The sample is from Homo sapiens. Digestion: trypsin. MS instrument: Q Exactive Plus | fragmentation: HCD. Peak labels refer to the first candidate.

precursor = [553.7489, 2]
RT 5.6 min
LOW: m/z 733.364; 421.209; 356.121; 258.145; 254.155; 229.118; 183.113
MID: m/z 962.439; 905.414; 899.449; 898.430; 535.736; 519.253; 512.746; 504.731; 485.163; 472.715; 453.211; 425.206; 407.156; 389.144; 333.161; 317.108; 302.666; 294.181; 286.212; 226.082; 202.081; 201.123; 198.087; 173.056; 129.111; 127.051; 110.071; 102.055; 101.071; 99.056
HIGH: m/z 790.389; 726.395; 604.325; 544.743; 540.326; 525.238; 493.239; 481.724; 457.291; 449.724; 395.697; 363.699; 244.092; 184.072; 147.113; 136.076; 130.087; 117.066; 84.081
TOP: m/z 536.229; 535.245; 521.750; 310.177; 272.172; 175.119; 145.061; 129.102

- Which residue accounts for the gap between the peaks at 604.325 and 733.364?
  The interval measures 129.039 and matches glutamate (E), residue mass 129.043.

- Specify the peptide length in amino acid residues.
  Its length is 11 residues.

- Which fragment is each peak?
  175.12 y1 +R | 272.17 y2 +P | 457.29 y4 +GK | 604.33 y5 +M[+15.9949] | 302.67 y5(2+) | 733.36 y6 +E | 790.39 y7 +G | 395.70 y7(2+) | 905.41 y8 +D | 453.21 y8(2+) | 962.44 y9 +G | 481.72 y9(2+) | 525.24 y10(2+) +S | 145.06 b2 +GS | 202.08 b3 +G | 317.11 b4 +D | 540.33 y5-CH4SO | 726.40 y7-CH4SO | 363.70 y7-CH4SO(2+) | 421.21 y8-CH4SO(2+) | 449.72 y9-CH4SO(2+) | 472.72 y9-H2O(2+) | 493.24 y10-CH4SO(2+) | 127.05 b2-H2O | 184.07 b3-H2O | 356.12 b5-H2O | 485.16 b6-H2O | 117.07 a2 | 521.75 precursor-CH4SO(2+) | 544.74 precursor-H2O(2+) | 173.06 internal-GD | 333.16 internal-M[+15.9949]GK | 84.08 Imm-K-NH3 | 102.06 Imm-E

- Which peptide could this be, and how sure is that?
  1) GSGDGEM[+15.9949]GKPR, probability 99%

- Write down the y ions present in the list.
  y1, y2, y4, y5, y6, y7, y8, y9 and y10.

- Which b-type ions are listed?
  b2, b3 and b4.

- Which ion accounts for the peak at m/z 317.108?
  The ion b4 accounts for m/z 317.108: the first 4 residues (GSGD), charge 1+.

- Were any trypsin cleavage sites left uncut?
  None were missed.